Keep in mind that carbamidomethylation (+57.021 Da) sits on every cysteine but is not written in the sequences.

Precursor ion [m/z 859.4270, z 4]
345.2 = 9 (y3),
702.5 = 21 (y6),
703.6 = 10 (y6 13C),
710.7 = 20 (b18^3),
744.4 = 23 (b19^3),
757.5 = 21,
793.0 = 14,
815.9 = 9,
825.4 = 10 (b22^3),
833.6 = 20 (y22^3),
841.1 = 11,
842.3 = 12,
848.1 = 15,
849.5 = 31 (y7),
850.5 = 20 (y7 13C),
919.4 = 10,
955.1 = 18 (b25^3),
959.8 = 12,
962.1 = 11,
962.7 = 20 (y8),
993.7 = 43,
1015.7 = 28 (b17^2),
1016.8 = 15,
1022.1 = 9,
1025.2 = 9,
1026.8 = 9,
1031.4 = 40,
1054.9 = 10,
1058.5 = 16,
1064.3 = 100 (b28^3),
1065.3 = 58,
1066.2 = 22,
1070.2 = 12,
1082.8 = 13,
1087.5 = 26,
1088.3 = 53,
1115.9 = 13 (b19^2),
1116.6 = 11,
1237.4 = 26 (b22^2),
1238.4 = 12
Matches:
1. LHDSIQDEGFHYLVFDLVTGGELFEDIVAR, 0.90
Monoisotopic mass: 3433.6830 Da
Share of listed intensity explained: 44%
Backbone bonds with an ion: 10 of 29
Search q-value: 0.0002
Order taken from the database: L1-E8, G9-L17, G20-E22, D26-I27, A29-R30

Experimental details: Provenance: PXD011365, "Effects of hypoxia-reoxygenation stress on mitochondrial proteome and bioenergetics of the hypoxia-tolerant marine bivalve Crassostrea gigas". The sample under study is from Magallana gigas. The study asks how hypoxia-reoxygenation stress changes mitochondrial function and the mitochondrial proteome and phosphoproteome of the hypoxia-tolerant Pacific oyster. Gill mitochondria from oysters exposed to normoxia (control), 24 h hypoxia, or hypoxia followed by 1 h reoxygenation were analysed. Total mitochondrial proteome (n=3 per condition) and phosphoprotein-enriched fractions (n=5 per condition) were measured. Digestion: trypsin. The fragment scans are low resolution (about ±0.5 m/z).